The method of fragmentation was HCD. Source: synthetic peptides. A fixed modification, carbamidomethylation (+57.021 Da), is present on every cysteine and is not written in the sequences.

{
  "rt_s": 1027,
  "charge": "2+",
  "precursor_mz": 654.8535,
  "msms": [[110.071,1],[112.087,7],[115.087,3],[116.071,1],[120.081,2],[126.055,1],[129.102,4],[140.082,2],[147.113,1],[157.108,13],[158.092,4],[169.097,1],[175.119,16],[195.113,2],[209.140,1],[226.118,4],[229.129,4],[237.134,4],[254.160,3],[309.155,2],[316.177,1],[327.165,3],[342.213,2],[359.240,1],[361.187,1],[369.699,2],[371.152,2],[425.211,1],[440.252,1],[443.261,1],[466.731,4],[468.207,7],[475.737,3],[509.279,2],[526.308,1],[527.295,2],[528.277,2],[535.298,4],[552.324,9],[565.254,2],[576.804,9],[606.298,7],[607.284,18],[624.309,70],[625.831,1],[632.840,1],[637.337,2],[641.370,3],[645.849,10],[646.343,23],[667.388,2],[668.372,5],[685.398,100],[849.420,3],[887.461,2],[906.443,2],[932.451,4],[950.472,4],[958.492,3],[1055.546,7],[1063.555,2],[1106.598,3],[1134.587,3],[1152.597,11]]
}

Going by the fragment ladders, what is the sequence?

Charge 2+ and m/z 654.8535 put the neutral mass of the precursor at 1307.692 Da.

y-ion ladder, read starting at the C-terminus, from H2O plus a proton (19.018):
y1 175.119: +156.101 = R
y3 359.240: +184.121 = a gap consistent with A + L/I
y(n) 685.398: +326.158 = a gap that this step does not resolve
y(n) 887.461: +202.063 = a gap consistent with A + M, or D + S
y(n) 958.492: +71.031 = A
y(n) 1055.546: +97.054 = P
y(n) 1152.597: +97.051 = P
MH+ exceeds the last y ion by 156.10, corresponding to R

With a proton (1.007) as the starting point, the b ladder from the N-terminus reads:
b2 254.160: +253.153 = a gap consistent with P + R
b(n) 509.279: +255.119 = a gap that this step does not resolve
b(n) 624.309: +115.030 = D
b(n) 849.420: +225.111 = a gap consistent with P + Q
b(n) 950.472: +101.052 = T
b(n) 1063.555: +113.083 = L/I
b(n) 1134.587: +71.032 = A
Whole peptide (MH+, less water) minus the last b ion: 156.10 = R

From b 509.279, y 887.461 and the neutral mass: 87.03 = S

So far the sequence reads RPPASD{225.111}TLAR, with masses in place of the unread parts. Each L may be isoleucine.

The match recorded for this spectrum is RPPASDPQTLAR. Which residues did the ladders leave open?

The gap of 225.111 is PQ, calculated 225.111.
Whole peptide: calculated 1307.695 Da, measured 1307.692.

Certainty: 0.99
Fragment ions:
- y1, 175.119
- y3, 359.240
- y6, 685.398
- y8, 887.461
- y9, 958.492
- y10, 1055.546
- y10++, 528.277
- y11, 1152.597
- y11++, 576.804
- b2, 254.160
- b5, 509.279
- b6, 624.309
- b7++, 361.187
- b8, 849.420
- b8++, 425.211
- b9, 950.472
- b9++, 475.737
- b10, 1063.555
- b11, 1134.587
- y1-H2O, 157.108
- y1-NH3, 158.092
- y2-NH3, 229.129
- y3-NH3, 342.213
- y4-NH3, 443.261
- y6-H2O, 667.388
- y6-NH3, 668.372
- b2-NH3, 237.134
- b6-H2O, 606.298
- b6-NH3, 607.284
- b9-H2O, 932.451
- b9-H2O++, 466.731
- a11, 1106.598
- prec-H2O++, 645.849
- prec-NH3++, 646.343
- int. PA, 169.097
- int. PP, 195.113
- int. PQ, 226.118
- int. PQT-H2O, 309.155
- int. PQT, 327.165
- int. PQTL, 440.252
- int. PPASD, 468.207
- Imm-R-NH3, 112.087